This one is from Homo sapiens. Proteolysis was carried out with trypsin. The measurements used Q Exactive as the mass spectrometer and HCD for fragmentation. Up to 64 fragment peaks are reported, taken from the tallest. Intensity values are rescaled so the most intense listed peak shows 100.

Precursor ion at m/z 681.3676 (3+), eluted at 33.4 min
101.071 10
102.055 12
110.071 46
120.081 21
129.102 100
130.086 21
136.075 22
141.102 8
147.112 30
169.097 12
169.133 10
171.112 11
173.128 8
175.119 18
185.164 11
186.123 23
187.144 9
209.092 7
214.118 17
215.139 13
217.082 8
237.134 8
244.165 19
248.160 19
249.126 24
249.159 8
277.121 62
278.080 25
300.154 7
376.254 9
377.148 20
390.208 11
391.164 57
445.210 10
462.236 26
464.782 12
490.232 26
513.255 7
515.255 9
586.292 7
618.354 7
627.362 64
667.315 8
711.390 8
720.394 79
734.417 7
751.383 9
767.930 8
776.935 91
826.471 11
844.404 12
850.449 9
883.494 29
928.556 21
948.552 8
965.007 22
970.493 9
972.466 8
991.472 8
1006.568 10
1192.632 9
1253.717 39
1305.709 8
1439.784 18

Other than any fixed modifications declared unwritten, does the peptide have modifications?
Yes. Reportable: dioxidation on M2.

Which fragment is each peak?
147.112 y1 +K | 248.160 y2 +T | 376.254 y3 +K | 928.556 y8 | 464.782 y8 2+ | 1253.717 y11 +PID | 627.362 y11 2+ | 1439.784 y13 +GE | 720.394 y13 2+ | 776.935 y14 2+ +I | 826.471 y15 2+ +V | 883.494 y16 2+ +N | 965.007 y17 2+ +M(diox) | 277.121 b2 +IM(diox) | 391.164 b3 +N | 490.232 b4 +V | 129.102 y1-H2O | 130.086 y1-NH3 | 618.354 y11-H2O 2+ | 711.390 y13-H2O 2+ | 767.930 y14-H2O 2+ | 586.292 b5-NH3 | 249.126 a2 | 462.236 a4 | 171.112 internal IG | 186.123 internal NV-CO | 214.118 internal NV | 278.080 internal M(diox)N | 300.154 internal IGE | 377.148 internal M(diox)NV | 102.055 E immonium

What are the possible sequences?
IM(diox)NVIGEPIDERGPIKTK - 0.90

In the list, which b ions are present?
b2, b3 and b4.